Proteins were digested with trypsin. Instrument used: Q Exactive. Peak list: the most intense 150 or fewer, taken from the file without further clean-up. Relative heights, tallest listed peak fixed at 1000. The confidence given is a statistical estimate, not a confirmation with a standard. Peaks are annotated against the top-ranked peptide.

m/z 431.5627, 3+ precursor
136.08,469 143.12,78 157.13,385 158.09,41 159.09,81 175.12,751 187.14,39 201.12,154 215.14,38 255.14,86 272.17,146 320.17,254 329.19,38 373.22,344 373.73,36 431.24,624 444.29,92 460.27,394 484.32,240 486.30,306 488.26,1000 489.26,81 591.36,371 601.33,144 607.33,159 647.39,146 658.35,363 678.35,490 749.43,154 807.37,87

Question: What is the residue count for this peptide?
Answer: Number of residues: 11.

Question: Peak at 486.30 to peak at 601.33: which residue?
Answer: A gap of 115.03 fits asparagine (N) with deamidation, residue mass 115.03.

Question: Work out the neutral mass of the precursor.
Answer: 1291.666 Da. Working: subtract the proton mass 1.00728 from the m/z, then multiply by 3.

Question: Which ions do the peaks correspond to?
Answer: y1+ +R (175.12) | y2+ +P (272.17) | y3+ +T (373.22) | y4+ +L (486.30) | y5+ +N(deam) (601.33) | y6+ +G (658.35) | b2+ +RY (320.17) | b4+ +PA (488.26) | b7+ +FGN(deam) (807.37) | y1-NH3+ (158.09) | y2-NH3+ (255.14) | a4+ (460.27) | internal-LT-CO (187.14) | internal-LT (215.14) | imm. Y (136.08) | b4+ iso1 (489.26)

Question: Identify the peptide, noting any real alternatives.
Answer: RYPAFGN(deam)LTPR
Confidence: almost certain, 99%
Alternative assignments: n/a

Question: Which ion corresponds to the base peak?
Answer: The signal at m/z 488.26 is annotated b4+: the first 4 residues (RYPA), charge 1+.

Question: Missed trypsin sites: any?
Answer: The missed-cleavage count is 1, with no cut after R1.